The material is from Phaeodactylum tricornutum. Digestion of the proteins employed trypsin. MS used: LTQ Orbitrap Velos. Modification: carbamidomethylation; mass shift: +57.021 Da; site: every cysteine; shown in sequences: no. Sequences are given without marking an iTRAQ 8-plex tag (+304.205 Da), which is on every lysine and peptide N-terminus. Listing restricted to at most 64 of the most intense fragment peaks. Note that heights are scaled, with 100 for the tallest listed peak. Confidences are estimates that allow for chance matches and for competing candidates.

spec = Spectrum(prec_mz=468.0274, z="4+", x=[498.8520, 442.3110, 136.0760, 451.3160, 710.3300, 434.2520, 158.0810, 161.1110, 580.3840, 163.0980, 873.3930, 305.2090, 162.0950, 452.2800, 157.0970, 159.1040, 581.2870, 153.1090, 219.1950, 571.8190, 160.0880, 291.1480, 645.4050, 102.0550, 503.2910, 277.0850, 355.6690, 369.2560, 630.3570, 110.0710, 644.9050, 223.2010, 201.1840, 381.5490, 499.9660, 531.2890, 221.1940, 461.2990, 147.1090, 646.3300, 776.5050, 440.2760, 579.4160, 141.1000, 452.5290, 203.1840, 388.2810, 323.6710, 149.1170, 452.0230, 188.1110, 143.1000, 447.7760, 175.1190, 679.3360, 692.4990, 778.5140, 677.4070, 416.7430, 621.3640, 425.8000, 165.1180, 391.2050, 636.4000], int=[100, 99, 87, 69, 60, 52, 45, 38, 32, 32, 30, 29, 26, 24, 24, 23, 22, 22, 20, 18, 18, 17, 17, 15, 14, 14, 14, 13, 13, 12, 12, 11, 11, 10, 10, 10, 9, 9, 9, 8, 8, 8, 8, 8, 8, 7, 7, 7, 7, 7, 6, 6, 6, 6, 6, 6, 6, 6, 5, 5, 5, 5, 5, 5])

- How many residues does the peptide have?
  It contains 7 residues.

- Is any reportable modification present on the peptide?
  The answer is yes: oxidation on M2.

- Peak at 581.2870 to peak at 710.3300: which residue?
  Observed difference: 129.0430. Matching residue: glutamate (E). Residue mass: 129.0426.

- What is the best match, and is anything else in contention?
  EM(ox)EYLKK
Estimated probability: 0.99

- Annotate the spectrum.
  498.8520: y3(2+)
442.3110: y2(2+)
136.0760: Imm-Y
451.3160: y1
710.3300: b3
434.2520: b1
580.3840: y4(2+)
873.3930: b4
305.2090: tag ion
581.2870: b2
645.4050: y5(2+) M+1
102.0550: Imm-E
277.0850: int M(ox)E
644.9050: y5(2+)
646.3300: b3-64

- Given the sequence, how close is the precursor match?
  Error -2.2 ppm vs. calculated m/z 468.0284.

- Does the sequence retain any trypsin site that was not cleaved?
  missed=1; after K6.

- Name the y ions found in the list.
  y1, y2, y3, y4 and y5.

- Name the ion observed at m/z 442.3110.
  The peak at m/z 442.3110 is the ion y2(2+), which here means the last 2 residues (KK), charge 2+.